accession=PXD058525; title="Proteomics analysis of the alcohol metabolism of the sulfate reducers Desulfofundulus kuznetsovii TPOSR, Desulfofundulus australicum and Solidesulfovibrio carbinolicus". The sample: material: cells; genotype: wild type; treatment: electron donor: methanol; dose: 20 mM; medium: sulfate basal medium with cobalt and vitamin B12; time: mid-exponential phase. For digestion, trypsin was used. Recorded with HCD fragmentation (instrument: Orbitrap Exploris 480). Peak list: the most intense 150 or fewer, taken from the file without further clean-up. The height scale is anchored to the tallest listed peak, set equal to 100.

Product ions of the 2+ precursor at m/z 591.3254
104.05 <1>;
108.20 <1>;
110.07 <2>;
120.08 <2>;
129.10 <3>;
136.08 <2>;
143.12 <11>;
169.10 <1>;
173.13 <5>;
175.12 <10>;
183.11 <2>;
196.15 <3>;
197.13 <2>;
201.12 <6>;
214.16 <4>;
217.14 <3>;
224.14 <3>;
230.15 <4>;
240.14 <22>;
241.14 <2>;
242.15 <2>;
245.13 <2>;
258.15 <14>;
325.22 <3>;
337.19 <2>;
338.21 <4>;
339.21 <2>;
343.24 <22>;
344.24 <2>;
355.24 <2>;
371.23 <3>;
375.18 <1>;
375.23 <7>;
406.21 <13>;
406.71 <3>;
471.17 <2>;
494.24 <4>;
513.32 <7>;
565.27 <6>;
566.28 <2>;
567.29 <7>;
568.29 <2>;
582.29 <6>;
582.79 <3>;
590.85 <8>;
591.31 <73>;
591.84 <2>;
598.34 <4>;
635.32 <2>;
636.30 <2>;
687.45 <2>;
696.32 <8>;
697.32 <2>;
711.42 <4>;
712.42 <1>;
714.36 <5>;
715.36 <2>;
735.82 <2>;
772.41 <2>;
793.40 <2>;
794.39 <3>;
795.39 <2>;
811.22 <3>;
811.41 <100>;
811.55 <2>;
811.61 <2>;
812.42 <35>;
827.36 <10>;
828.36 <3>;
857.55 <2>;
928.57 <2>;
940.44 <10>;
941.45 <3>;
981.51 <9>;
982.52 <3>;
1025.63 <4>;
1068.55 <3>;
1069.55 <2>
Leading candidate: LSGIPFSFSAR
ID confidence: 0.99
Other possibilities: n/a
Formula: C55H84N14O15
Monoisotopic mass: 1180.6241 Da
Explained intensity: 55%
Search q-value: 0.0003
From protein: Colanic acid biosynthesis glycosyltransferase WcaL (C3Y92_00415, A0A4P6HGA9)
Position in protein: 146-156
Observed mass: 1180.636 Da
Peak identities: y7 (811.41) | y7 iso1 (812.42) | b3-H2O (240.14) | a4 (343.24) | b3 (258.15) | y7++ (406.21) | y1 (175.12) | y9 (981.51) | y5 (567.29) | b2 (201.12) | y6 (714.36) | a2 (173.13) | a3 (230.15) | y10 (1068.55) | int. PF-CO (217.14) | y7-NH3 (794.39) | y7++ iso1 (406.71) | b4 (371.23) | y9 iso1 (982.52) | int. PF (245.13) | y10 iso1 (1069.55) | y7-H2O (793.40) | y6 iso1 (715.36) | b3-H2O iso1 (241.14) | b2-H2O (183.11) | y7-NH3 iso1 (795.39) | imm F (120.08) | y5 iso1 (568.29) | a4 iso1 (344.24)
Probable second peptide in the scan: QLLMMAGFDR/2 at m/z 591.30, with b2 (242.15) | y4 (494.24) | y5 (565.27) | y6 (696.32) | y7 (827.36) | y8 (940.44)